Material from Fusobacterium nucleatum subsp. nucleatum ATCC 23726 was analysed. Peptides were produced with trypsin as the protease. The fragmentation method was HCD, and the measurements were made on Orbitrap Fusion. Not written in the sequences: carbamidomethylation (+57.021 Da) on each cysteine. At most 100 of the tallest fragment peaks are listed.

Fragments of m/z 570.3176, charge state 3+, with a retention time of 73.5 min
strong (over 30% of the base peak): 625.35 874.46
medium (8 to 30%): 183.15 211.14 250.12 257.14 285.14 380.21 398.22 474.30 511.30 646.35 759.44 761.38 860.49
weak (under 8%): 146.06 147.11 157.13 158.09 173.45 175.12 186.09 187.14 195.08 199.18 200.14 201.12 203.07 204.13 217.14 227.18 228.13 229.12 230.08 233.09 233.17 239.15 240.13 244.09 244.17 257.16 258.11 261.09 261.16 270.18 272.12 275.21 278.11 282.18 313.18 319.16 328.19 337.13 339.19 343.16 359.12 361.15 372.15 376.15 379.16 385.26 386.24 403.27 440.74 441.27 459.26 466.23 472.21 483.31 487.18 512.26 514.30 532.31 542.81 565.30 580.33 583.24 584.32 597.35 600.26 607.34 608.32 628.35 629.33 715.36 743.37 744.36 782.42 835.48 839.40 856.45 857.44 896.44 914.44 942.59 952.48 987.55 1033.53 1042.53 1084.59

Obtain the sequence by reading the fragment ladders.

The precursor's neutral mass is 1707.931 Da, given m/z 570.3176 and charge 3+.

Starting from water plus a proton (19.018), the y series reads from the C-terminus:
y1 147.11: +128.09 = K
y2 275.21: +128.10 = K
y3 403.27: +128.06 = Q
y4 532.31: +129.04 = E
y5 646.35: +114.04 = N
y6 761.38: +115.03 = D
y7 874.46: +113.08 = L/I
y8 987.55: +113.09 = L/I
Last y -> MH+ (whole peptide): 721.39 = an unresolved gap

b series, read from the N-terminus, beginning at a proton (1.007):
b2 285.14: +284.13 = a gap that could be F + H
b3 398.22: +113.08 = L/I
b4 511.30: +113.08 = L/I
b5 625.35: +114.05 = N
b7 835.48: +210.13 = a gap that could be L/I + P

Across the two ladders, b 625.35 to the complement of y 987.55: 97.05 = P

Partial sequence: <gap 284.13>LLNPLLDNEQKK. L stands for leucine or isoleucine, which have the same mass.

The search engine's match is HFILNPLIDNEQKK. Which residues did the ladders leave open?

284.13 Da is HF, whose residues add up to 284.127.
Peptide mass: 1707.931 Da (calculated).

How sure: very high, 99%
Peaks accounted for: 147.11 [y_1] | 183.15 [int(PL-CO)] | 199.18 [int(IL-CO)] | 200.14 [int(LN-CO)] | 201.12 [int(ID-CO)] | 211.14 [int(PL)] | 227.18 [int(IL)] | 228.13 [int(LN)] | 229.12 [int(ID)] | 230.08 [int(DN)] | 233.17 [int(FI-CO)] | 244.09 [int(NE)] | 257.14 [a_2] | 257.16 [int(QK)] | 258.11 [int(EQ)] | 261.16 [int(FI)] | 275.21 [y_2] | 285.14 [b_2] | 313.18 [b_5++] | 343.16 [int(IDN)] | 359.12 [int(DNE)] | 372.15 [int(NEQ)] | 380.21 [b_3-H2O] | 385.26 [y_3-H2O] | 386.24 [y_3-NH3] | 398.22 [b_3] | 403.27 [y_3] | 472.21 [int(IDNE)] | 483.31 [a_4] | 487.18 [int(DNEQ)] | 511.30 [b_4] | 514.30 [y_4-H2O] | 532.31 [y_4] | 542.81 [y_9++] | 597.35 [a_5] | 607.34 [b_5-H2O] | 608.32 [b_5-NH3] | 625.35 [b_5] | 628.35 [y_5-H2O] | 629.33 [y_5-NH3] | 646.35 [y_5] | 743.37 [y_6-H2O] | 744.36 [y_6-NH3] | 761.38 [y_6] | 835.48 [b_7] | 856.45 [y_7-H2O] | 857.44 [y_7-NH3] | 874.46 [y_7] | 987.55 [y_8]
Looks chimeric with: NYTIGDVISR, 2+, precursor 569.30. Ions: 175.12 [y_1] | 278.11 [b_2] | 379.16 [b_3] | 474.30 [y_4] | 759.44 [y_7] | 860.49 [y_8]